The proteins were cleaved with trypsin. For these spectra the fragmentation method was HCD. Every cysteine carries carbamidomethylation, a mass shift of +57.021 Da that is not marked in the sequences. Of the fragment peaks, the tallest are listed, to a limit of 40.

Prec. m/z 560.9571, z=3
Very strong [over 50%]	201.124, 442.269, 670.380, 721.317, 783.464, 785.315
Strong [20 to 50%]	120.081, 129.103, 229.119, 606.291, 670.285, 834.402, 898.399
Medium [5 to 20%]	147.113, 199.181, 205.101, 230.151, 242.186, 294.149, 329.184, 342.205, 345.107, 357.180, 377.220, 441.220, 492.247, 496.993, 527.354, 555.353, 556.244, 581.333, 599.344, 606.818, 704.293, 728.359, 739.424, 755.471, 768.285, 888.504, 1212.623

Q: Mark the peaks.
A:
mz,ion
147.113,y1 +K
294.149,y2 +M[+15.9949]
441.220,y3 +F
556.244,y4 +D
670.285,y5 +N
785.315,y6 +D
898.399,y7 +L
606.291,y10^2+ +EAI
229.119,b2 +DL
342.205,b3 +I
599.344,b5 +KE
670.380,b6 +A
783.464,b7 +I
129.103,y1-H2O
230.151,y2-CH4SO
377.220,y3-CH4SO
492.247,y4-CH4SO
721.317,y6-CH4SO
768.285,y6-NH3
834.402,y7-CH4SO
581.333,b5-H2O
201.124,a2
755.471,a7
242.186,internal-IK
329.184,internal-KEA
345.107,internal-DND
442.269,internal-IKEA
120.081,immonium F

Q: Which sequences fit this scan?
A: DLIKEAILDNDFM[+15.9949]K (high)

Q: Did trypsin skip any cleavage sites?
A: 1 altogether: after K4.